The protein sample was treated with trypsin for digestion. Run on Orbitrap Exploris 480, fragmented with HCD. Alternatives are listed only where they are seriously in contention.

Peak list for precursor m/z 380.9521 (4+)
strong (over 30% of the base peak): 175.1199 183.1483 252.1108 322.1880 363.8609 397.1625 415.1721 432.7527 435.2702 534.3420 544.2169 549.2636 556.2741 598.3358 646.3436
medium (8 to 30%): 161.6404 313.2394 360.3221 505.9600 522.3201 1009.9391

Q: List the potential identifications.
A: HNYEISDKFLVR [almost certain]

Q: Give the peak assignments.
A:
mz,ion
175.12,y(1)
252.11,b(2)
397.16,b(3)-H2O
415.17,b(3)
432.75,y(7)++
534.34,y(4)
544.22,b(4)

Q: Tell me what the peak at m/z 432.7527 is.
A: Peak at m/z 432.7527, assigned y(7)++: the last 7 residues (SDKFLVR), charge 2+.

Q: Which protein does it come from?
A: H-2 class II histocompatibility antigen, E-B beta chain (H2-Eb1, P04230), residues 108 to 119 (not unique: other genes encoding it, 4).

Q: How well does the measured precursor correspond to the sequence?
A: The computed m/z is 380.9519; the error is therefore +0.6 ppm.